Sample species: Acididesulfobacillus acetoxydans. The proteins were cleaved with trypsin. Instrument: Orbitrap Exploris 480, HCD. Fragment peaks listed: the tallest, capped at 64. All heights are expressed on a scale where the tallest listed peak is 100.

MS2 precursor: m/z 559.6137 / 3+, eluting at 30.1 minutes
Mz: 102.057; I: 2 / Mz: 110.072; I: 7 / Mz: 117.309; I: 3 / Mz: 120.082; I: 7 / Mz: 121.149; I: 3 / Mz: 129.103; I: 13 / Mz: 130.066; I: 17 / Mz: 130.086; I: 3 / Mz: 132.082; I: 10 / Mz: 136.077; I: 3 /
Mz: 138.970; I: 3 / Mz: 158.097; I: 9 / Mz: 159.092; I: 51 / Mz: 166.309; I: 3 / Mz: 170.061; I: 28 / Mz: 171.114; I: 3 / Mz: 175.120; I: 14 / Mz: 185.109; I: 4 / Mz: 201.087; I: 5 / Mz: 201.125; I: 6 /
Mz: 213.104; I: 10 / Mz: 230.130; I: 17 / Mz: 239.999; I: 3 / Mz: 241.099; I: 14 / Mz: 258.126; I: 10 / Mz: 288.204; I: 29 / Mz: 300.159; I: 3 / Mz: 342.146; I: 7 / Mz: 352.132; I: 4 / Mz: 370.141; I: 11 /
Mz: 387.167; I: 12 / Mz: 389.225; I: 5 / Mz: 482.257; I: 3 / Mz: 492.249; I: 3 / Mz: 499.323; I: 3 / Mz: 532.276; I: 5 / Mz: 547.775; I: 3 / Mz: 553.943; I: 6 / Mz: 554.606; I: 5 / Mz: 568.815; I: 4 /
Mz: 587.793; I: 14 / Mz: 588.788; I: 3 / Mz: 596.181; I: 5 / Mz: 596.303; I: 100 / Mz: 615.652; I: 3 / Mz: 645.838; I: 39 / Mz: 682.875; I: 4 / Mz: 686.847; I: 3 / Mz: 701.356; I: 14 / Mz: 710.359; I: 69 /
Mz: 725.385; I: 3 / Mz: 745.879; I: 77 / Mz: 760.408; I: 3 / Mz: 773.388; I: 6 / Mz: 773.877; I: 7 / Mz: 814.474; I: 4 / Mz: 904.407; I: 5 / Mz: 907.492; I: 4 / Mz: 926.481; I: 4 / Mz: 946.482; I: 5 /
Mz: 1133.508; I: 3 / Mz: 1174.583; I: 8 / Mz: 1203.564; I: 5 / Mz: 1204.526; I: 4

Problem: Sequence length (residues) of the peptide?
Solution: 14 residues in total.

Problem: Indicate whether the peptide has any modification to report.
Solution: No, there is none to report.

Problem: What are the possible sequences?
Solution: WAEVPMGERFGELR
P(correct): 99%

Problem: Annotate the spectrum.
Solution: immonium E = 102.057; immonium F = 120.082; immonium W = 159.092; y1 = 175.120; internal-AE = 201.087; a2 = 230.130; b2 = 258.126; y2 = 288.204; internal-AEV = 300.159; b3 = 387.167; y6^2+ = 389.225; y8^2+ = 482.257; y9^2+ = 547.775; precursor-17^3+ = 553.943; y10-17^2+ = 587.793; y10^2+ = 596.303; y11^2+ = 645.838; y12-18^2+ = 701.356; y12^2+ = 710.359; y13^2+ = 745.879; y6-17 = 760.408; y8-17 = 946.482; y10-17 = 1174.583; b10 = 1203.564